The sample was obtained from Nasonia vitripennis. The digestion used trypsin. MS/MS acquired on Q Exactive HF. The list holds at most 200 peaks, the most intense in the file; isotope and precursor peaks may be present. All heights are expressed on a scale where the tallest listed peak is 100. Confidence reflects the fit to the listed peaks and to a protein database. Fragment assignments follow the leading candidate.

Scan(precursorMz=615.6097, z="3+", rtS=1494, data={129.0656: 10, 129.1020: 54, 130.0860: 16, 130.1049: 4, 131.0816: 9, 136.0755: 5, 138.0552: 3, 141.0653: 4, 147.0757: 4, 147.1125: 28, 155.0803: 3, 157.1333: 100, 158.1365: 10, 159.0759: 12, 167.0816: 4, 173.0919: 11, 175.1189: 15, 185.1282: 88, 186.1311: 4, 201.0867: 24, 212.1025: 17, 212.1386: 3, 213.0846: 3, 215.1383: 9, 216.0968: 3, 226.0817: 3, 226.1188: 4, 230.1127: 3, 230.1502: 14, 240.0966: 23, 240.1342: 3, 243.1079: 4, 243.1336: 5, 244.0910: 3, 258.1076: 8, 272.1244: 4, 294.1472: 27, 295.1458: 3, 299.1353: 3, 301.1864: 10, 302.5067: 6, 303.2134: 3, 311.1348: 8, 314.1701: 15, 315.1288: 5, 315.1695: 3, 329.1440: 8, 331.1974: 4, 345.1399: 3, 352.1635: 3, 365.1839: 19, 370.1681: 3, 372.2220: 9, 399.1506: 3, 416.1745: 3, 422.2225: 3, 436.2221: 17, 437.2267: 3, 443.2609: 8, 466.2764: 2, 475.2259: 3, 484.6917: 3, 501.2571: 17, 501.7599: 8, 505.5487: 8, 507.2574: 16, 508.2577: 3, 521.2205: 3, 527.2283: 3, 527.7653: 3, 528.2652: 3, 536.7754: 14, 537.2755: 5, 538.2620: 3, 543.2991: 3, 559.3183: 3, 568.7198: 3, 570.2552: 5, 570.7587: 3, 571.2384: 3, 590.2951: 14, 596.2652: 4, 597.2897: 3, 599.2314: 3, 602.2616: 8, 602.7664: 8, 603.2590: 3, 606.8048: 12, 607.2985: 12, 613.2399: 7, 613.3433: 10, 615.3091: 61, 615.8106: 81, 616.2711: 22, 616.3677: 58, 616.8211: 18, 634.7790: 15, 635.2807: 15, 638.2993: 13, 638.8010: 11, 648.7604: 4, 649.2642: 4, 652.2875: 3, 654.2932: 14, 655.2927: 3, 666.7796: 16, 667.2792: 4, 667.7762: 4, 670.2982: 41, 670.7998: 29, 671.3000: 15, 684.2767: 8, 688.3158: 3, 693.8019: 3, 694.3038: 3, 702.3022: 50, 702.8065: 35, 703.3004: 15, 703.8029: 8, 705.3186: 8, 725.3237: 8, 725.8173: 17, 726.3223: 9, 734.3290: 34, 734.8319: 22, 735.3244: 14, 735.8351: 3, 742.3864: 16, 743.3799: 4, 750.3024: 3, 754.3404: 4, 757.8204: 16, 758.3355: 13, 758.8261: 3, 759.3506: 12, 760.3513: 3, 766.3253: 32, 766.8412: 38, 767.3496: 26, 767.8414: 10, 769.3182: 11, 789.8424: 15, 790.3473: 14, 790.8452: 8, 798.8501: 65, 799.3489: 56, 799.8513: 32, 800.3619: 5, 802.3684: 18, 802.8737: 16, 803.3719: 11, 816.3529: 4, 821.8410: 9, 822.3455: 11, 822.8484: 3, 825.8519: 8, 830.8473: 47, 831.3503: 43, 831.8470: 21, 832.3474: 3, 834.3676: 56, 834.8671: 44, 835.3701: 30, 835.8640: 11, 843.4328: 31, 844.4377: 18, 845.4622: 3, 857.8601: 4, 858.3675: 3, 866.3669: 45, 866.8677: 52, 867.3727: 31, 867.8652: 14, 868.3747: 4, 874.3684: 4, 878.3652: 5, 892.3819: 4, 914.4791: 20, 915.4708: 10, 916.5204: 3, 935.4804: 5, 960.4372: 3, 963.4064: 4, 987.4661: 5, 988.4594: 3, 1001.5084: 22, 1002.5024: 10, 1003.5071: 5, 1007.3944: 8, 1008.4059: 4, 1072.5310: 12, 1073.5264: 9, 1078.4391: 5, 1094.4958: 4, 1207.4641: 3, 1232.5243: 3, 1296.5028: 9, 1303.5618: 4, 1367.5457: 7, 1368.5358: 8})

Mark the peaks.
129.1020 y1-H2O, 130.0860 y1-NH3, 130.1049 y1-H2O+i, 136.0755 imm. Y, 147.1125 y1, 157.1333 a2, 158.1365 a2+i, 185.1282 b2, 186.1311 b2+i, 230.1502 y2-CH4SO, 294.1472 y2, 301.1864 y3-CH4SO, 311.1348 AEQ-H2O internal, 314.1701 b3, 329.1440 AEQ internal, 365.1839 y3, 372.2220 y4-CH4SO, 436.2221 y4, 437.2267 y4+i, 443.2609 y5-CH4SO, 507.2574 y5, 508.2577 y5+i, 570.2552 y10-CH4SO(2+), 570.7587 y10-CH4SO(2+)+i, 590.2951 y6-CH4SO, 596.2652 b10(2+), 602.2616 y10(2+), 602.7664 y10(2+)+i, 634.7790 y11-CH4SO(2+), 635.2807 y11-CH4SO(2+)+i, 654.2932 y6, 655.2927 y6+i, 666.7796 y11(2+), 667.2792 y11(2+)+i, 667.7762 y11(2+)+2i, 670.2982 y12-CH4SO(2+), 670.7998 y12-CH4SO(2+)+i, 671.3000 y12-CH4SO(2+)+2i, 702.3022 y12(2+), 702.8065 y12(2+)+i, 705.3186 y7-CH4SO, 734.3290 y13-CH4SO(2+), 734.8319 y13-CH4SO(2+)+i, 757.8204 y13-NH3(2+), 766.3253 y13(2+), 769.3182 y7, 798.8501 y14-CH4SO(2+), 799.3489 y14-CH4SO(2+)+i, 799.8513 y14-CH4SO(2+)+2i, 821.8410 y14-H2O(2+), 822.3455 y14-H2O(2+)+i, 822.8484 y14-H2O(2+)+2i, 830.8473 y14(2+), 831.3503 y14(2+)+i, 831.8470 y14(2+)+2i, 832.3474 y14(2+)+3i, 834.3676 y15-CH4SO(2+), 834.8671 y15-CH4SO(2+)+i, 835.3701 y15-CH4SO(2+)+2i, 857.8601 y15-NH3(2+), 858.3675 y15-NH3(2+)+i, 866.3669 y15(2+), 866.8677 y15(2+)+i, 867.3727 y15(2+)+2i

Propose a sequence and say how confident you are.
1) LAEQAERYDDM[+15.9949]AAAM[+15.9949]K | confident

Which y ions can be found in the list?
y1, y2, y3, y4, y5, y6, y7, y10, y11, y12, y13, y14 and y15.